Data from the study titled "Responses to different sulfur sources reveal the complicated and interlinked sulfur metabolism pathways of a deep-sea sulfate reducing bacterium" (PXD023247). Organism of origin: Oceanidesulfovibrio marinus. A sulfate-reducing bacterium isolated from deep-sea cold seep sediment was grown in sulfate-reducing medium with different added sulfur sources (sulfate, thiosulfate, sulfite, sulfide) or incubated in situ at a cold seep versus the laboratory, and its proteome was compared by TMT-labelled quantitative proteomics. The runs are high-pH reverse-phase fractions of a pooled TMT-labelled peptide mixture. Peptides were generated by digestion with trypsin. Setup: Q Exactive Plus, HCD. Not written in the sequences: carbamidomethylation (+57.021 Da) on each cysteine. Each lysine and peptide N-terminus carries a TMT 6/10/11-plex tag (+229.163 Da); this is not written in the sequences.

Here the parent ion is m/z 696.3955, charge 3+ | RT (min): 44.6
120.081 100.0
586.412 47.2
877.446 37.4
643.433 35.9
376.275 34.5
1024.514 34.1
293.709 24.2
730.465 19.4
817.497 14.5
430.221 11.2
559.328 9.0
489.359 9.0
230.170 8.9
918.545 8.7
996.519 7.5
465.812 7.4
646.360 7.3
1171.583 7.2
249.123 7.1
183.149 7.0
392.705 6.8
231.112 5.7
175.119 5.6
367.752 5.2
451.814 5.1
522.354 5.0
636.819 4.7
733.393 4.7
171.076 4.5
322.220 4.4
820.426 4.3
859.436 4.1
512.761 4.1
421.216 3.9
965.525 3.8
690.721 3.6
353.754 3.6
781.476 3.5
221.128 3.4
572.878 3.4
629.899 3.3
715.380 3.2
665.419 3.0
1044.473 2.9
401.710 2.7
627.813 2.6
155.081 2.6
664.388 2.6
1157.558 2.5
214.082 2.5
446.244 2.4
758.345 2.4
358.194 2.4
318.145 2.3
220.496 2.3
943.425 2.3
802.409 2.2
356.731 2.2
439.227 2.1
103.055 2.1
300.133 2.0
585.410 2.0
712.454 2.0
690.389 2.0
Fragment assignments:
mz,ion
175.12,y1
758.35,y6
943.43,y8
1044.47,y9
1157.56,y10
367.75,b2^2+
465.81,b4^2+
522.35,b5^2+
572.88,b6^2+
629.90,b7^2+
665.42,b8^2+
690.39,p-H2O^3+
690.72,p-NH3^3+
120.08,F immonium
230.17,tag ion
Proposed peptides:
1. KFPVLTNAFGSYER (0.99)
Elemental formula: C92[13C]8H153N21[15N]2O25
Error: +1.4 ppm
Cleavages seen: 7 of 13
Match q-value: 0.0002
Neutral mass: 2086.165 Da
Order taken from the database: K1-F2, P3-V4, F9-E13
Apparently also in the isolation window: DTLSSSGFFTSSGPIK, 3+, precursor 697.05. Ions: y1 376.28, b2 446.24, y2 489.36, b3 559.33, y3 586.41, y4 643.43, b4 646.36, y5 730.47, b5 733.39, y6 817.50, b6 820.43, b7 877.45, y7 918.55, b8 1024.51, b9 1171.58